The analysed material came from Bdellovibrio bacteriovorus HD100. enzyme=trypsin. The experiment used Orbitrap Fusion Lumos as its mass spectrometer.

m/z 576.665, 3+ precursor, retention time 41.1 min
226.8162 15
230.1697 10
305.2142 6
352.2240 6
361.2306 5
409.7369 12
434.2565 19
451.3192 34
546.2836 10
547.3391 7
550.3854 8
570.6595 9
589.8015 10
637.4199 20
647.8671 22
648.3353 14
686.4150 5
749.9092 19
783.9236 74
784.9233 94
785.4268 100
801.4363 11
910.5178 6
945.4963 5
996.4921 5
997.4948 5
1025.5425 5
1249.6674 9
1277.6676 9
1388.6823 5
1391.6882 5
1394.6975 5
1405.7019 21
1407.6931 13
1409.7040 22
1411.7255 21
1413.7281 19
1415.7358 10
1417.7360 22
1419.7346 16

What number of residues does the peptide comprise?
10 residues long.

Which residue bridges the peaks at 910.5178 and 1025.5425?
Taking the difference yields 115.0247, in agreement with aspartate (D), residue mass 115.0269.

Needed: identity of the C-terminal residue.
The residue is lysine (K).

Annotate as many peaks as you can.
451.3192 -> y1 +K[+304.2071] | 550.3854 -> y2 +V | 637.4199 -> y3 +S | 910.5178 -> y6 +SGE | 1025.5425 -> y7 +D | 647.8671 -> y9++ +LR | 434.2565 -> b1 +[+304.2071]-E | 547.3391 -> b2 +L | 352.2240 -> b3++ +R | 409.7369 -> b4++ +D | 546.2836 -> b7++ +SGE | 589.8015 -> b8++ +S | 1277.6676 -> b9 +V | 686.4150 -> b3-NH3 | 801.4363 -> b4-NH3 | 945.4963 -> b6-NH3 | 1249.6674 -> a9 | 570.6595 -> parent-H2O+++ | 305.2142 -> cleaved tag

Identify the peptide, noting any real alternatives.
[+304.2071]-ELRDSGESVK[+304.2071] - 0.99

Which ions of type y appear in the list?
y1, y2, y3, y6, y7 and y9.

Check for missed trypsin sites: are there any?
The number of missed sites is 1: after R3.